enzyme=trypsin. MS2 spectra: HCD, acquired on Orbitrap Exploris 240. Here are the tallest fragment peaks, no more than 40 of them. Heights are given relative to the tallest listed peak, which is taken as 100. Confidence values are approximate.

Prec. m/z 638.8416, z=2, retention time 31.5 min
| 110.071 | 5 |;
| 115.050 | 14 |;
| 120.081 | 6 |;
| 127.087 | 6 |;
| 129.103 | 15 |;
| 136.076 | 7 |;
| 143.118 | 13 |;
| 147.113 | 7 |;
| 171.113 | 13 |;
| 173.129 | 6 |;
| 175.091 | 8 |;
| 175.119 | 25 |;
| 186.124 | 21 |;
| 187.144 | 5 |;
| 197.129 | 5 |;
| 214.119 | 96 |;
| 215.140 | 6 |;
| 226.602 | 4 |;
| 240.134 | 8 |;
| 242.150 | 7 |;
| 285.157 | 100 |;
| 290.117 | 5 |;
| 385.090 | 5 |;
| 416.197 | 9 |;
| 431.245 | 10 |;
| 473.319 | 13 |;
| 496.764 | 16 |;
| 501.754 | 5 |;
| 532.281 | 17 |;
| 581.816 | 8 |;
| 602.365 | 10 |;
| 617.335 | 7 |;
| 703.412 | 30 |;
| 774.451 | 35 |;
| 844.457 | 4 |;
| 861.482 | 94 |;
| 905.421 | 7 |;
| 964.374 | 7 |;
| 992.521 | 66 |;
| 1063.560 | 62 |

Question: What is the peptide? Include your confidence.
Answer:
- (carb)-AVAMSATEGLKR, 90%

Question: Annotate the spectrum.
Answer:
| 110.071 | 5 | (?);
| 115.050 | 14 | (b1);
| 120.081 | 6 | (?);
| 127.087 | 6 | (?);
| 129.103 | 15 | (?);
| 136.076 | 7 | (?);
| 143.118 | 13 | (internal VA-28);
| 147.113 | 7 | (?);
| 171.113 | 13 | (internal VA);
| 173.129 | 6 | (?);
| 175.091 | 8 | (?);
| 175.119 | 25 | (y1);
| 186.124 | 21 | (a2);
| 187.144 | 5 | (?);
| 197.129 | 5 | (?);
| 214.119 | 96 | (b2);
| 215.140 | 6 | (?);
| 226.602 | 4 | (?);
| 240.134 | 8 | (?);
| 242.150 | 7 | (?);
| 285.157 | 100 | (b3);
| 290.117 | 5 | (internal AMS);
| 385.090 | 5 | (?);
| 416.197 | 9 | (b4);
| 431.245 | 10 | (y8(2+));
| 473.319 | 13 | (y4);
| 496.764 | 16 | (y9(2+));
| 501.754 | 5 | (?);
| 532.281 | 17 | (y10(2+));
| 581.816 | 8 | (y11(2+));
| 602.365 | 10 | (y5);
| 617.335 | 7 | (?);
| 703.412 | 30 | (y6);
| 774.451 | 35 | (y7);
| 844.457 | 4 | (y8-17);
| 861.482 | 94 | (y8);
| 905.421 | 7 | (?);
| 964.374 | 7 | (?);
| 992.521 | 66 | (y9);
| 1063.560 | 62 | (y10)

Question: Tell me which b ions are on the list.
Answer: b1, b2, b3 and b4.

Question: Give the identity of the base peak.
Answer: m/z 285.157: b3, the first 3 residues (AVA), charge 1+.

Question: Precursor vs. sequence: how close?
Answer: The theoretical value, m/z 638.8375, yields a relative error of +6.4 ppm.